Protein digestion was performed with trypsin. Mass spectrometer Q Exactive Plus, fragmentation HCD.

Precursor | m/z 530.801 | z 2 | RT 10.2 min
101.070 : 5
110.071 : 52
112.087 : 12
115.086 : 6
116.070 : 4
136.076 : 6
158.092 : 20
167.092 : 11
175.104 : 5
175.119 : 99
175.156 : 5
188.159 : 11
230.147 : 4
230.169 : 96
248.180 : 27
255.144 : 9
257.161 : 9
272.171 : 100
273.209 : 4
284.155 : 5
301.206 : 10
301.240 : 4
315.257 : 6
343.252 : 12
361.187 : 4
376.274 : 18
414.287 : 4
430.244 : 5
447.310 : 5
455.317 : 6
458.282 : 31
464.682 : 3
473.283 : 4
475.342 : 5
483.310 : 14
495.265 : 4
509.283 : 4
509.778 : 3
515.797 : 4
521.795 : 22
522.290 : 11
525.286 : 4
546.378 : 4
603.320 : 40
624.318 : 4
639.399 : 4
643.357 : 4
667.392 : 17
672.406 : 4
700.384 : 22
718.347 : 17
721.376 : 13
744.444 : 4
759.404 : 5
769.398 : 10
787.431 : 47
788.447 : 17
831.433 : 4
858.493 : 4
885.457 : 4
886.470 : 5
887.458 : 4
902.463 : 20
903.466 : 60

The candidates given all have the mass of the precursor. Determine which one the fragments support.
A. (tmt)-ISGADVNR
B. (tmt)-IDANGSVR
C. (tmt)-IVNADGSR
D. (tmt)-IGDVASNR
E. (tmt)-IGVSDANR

B
Matching the b and y ions to the spectrum gives 4 for A, 8 for B, 4 for C, 4 for D and 4 for E.

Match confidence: 0.98
Fragment annotation:
- imm(R-NH3), 112.087
- y(1)-NH3, 158.092
- y(1), 175.119
- whole tag, 230.169
- y(2)-NH3, 257.161
- a(1), 315.257
- b(1), 343.252
- b(2), 458.282
- p-H2O 2+, 521.795
- p-NH3 2+, 522.290
- y(6), 603.320
- b(4), 643.357
- b(5), 700.384
- y(7), 718.347
- b(6)-H2O, 769.398
- b(7), 886.470